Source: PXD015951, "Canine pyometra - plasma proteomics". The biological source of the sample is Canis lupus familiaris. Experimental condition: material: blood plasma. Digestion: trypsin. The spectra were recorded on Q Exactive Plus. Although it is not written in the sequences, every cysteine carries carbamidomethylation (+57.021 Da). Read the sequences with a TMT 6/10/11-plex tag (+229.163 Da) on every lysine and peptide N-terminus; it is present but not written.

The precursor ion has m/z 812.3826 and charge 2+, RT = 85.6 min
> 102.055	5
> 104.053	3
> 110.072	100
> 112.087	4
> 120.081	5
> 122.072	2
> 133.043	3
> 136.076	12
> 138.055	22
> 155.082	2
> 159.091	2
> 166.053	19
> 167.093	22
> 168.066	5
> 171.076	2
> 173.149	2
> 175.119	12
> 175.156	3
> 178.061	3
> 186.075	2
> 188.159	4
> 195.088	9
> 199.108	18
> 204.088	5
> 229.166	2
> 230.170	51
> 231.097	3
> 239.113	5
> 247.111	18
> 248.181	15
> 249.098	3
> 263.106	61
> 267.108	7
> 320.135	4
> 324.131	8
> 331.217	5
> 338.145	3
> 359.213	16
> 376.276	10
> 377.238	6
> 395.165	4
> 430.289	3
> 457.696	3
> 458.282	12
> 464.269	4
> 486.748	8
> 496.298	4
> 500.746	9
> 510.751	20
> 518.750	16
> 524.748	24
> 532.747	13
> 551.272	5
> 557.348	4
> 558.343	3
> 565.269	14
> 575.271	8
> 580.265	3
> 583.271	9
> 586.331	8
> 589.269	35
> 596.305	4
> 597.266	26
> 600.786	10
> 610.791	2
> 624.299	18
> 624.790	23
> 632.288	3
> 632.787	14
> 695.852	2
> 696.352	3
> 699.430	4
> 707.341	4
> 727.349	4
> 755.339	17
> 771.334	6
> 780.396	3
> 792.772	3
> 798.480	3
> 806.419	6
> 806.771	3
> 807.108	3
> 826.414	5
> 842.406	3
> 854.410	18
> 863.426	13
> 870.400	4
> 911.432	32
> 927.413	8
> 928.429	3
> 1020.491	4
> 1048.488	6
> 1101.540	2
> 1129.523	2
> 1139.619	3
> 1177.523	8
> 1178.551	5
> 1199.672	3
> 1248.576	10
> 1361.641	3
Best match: FSCMVGHEALPM(ox) [moderate, 80%] or FSCMVGHEALP(ox)M [very low, 15%]
Assignments for the leading candidate:
imm. E 102.055
imm. M 104.053
imm. H 110.072
imm. F 120.081
imm. C(cam) 133.043
y1 166.053
GH-CO internal 167.093
GH internal 195.088
y2-CH4SO 199.108
cleaved tag 230.170
HE-CO internal 239.113
HE-H2O internal 249.098
y2 263.106
HE internal 267.108
HEA-H2O internal 320.135
GHE internal 324.131
HEA internal 338.145
b1 377.238
GHEA internal 395.165
b2 464.269
b7^2 524.748
b8-H2O^2 580.265
b8^2 589.269
a3 596.305
b3 624.299
b9^2 624.790
a4 727.349
b4 755.339
a5 826.414
b5 854.410
b6 911.432
a7 1020.491
b7 1048.488
b8 1177.523
b9 1248.576
b10 1361.641